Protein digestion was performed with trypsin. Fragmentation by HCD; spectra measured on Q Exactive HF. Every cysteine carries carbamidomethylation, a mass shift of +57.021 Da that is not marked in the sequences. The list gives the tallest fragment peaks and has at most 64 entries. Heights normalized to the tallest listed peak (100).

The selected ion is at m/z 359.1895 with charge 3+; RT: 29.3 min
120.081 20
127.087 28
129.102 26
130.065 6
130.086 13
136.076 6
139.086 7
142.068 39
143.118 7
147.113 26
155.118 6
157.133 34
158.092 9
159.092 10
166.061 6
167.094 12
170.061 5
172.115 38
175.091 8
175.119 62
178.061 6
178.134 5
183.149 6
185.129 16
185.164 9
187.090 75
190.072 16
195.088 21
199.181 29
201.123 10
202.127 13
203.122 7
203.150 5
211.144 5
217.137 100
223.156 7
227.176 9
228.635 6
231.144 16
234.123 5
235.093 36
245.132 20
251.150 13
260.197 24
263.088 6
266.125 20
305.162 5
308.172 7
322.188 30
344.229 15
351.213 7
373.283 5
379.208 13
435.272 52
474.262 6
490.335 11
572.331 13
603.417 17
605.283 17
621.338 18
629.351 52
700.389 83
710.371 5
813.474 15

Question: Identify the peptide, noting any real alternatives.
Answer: MMLAGHLFR
Probability: 0.99

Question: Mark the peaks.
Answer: 120.081: immonium F; 158.092: y1-NH3; 175.119: y1; 235.093: a2; 263.088: b2; 266.125: int. AGH; 305.162: y2-NH3; 308.172: int. GHL; 322.188: y2; 379.208: int. LAGH; 435.272: y3; 572.331: y4; 629.351: y5; 700.389: y6; 813.474: y7

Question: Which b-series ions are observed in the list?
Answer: b2.